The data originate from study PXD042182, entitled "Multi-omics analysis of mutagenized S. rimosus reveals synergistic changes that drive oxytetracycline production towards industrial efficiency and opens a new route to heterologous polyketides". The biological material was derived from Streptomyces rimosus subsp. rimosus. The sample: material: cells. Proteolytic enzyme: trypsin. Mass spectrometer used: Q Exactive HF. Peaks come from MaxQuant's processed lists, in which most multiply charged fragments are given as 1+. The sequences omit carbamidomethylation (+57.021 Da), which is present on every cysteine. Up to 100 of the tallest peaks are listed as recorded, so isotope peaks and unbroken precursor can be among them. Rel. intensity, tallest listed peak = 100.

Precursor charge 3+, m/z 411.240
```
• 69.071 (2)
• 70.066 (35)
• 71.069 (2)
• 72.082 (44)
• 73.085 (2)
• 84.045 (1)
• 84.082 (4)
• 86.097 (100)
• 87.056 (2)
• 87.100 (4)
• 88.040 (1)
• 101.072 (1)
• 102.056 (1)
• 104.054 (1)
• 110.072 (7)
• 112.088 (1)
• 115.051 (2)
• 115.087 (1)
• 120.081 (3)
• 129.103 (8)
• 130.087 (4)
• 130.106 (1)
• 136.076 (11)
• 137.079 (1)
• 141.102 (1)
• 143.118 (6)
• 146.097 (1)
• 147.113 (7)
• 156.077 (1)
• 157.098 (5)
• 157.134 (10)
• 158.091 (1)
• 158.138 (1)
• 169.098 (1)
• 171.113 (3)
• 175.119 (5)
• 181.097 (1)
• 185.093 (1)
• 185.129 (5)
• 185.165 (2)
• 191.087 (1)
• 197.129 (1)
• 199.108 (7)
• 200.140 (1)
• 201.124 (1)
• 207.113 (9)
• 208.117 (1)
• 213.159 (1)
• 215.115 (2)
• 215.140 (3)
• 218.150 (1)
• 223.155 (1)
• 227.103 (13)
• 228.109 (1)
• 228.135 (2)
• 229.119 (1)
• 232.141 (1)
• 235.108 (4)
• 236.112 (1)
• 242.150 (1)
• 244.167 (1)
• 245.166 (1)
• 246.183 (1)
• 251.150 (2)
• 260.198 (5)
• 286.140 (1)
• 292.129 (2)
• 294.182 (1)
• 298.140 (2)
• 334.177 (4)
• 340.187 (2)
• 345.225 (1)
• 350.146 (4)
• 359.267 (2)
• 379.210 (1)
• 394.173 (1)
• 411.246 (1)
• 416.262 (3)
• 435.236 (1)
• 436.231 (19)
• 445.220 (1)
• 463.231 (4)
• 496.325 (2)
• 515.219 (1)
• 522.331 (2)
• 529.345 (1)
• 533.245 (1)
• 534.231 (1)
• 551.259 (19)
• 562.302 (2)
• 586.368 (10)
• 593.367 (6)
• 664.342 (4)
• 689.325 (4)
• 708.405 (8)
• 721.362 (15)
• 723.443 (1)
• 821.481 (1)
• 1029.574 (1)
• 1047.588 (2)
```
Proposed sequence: IAPEIPDHIVK
Confidence: 0.99
Chemical formula: C57H94N14O16
Calculated mass: 1230.6972 Da
Explained intensity: 63%
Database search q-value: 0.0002
Protein's organism: Streptomyces rimosus
Order not fixed by the main ion series: I1-A2, P3-I5, P6-D7
Fragment annotation:
  86.097 immonium L/I
  72.082 immonium V
  70.066 immonium P
  227.103 PE internal
  157.134 a2
  129.103 y1-H2O
  708.405 y6
  147.113 y1
  110.072 immonium H
  199.108 PE-CO internal
  185.129 b2
  84.082 immonium K-NH3
  87.100 immonium L/I iso1
  689.325 PEIPDH internal
  130.087 y1-NH3
  350.146 PDH internal
  463.231 IPDH internal
  71.069 immonium P iso1
  298.140 APE internal
  185.165 IV-CO internal
  1047.588 y9
  359.267 y3
  562.302 PDHIV internal
  340.187 PEI internal
  251.150 HI internal
  496.325 y4
  73.085 immonium V iso1
  246.183 y2
  102.056 immonium E
  169.098 AP internal
  213.159 IV internal
  141.102 AP-CO internal
  223.155 HI-CO internal
  1029.574 y9-H2O
  84.045 immonium E-H2O
  130.106 y1-H2O iso1
  88.040 immonium D
  158.138 a2 iso1